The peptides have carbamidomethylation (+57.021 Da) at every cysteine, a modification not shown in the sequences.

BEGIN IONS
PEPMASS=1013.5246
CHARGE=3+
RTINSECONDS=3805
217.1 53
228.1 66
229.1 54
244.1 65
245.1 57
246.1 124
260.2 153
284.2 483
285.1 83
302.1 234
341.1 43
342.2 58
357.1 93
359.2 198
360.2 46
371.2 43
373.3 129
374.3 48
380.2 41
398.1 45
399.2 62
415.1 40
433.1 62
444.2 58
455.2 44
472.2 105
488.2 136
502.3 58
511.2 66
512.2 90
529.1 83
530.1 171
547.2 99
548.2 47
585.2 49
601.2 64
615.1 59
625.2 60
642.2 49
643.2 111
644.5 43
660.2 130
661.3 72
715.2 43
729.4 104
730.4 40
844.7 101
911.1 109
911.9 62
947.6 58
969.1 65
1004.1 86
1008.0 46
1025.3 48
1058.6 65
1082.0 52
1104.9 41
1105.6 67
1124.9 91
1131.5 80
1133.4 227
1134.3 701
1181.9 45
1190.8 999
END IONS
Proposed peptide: STLMNIIGCLDRPTSGTYTLDQIDILK [confident]
Molecular formula: C131H220N34O44S2; Calculated mass: 3037.5464 Da; Precursor error: +1.8 ppm; Bonds covered: 14 of 26; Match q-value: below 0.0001; Organism: Bacillus subtilis; Neutral mass: 3037.552 Da; Residues whose order the peaks leave open: S1-L3, L10-D11, R12-Y18, T19-D21, L26-K27
Matched peaks: 260.2 = y2 | 284.2 = b3-H2O | 302.1 = b3 | 373.3 = y3 | 415.1 = b4-H2O | 433.1 = b4 | 488.2 = y4 | 529.1 = b5-H2O | 530.1 = b5-NH3 or y9++ | 547.2 = b5 | 548.2 = b5 M+1 | 601.2 = y5 | 642.2 = b6-H2O | 643.2 = b6-NH3 | 660.2 = b6 | 661.3 = b6 M+1 | 729.4 = y6 | 730.4 = y6 M+1 | 911.1 = y16++ | 1025.3 = y18++ | 1058.6 = y9 | 1104.9 = y19++ | 1133.4 = y20++

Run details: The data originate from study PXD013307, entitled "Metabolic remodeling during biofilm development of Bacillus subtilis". The sample was obtained from Bacillus subtilis subsp. subtilis NCIB 3610 = ATCC 6051 = DSM 10. Recorded for this sample: strain: NCIB 3610; material: pellicle biofilm cells; time: 32 h. The protease used was trypsin. Note that fragmentation was by HCD. Fragments were measured at unit resolution, so match them within 0.5 m/z.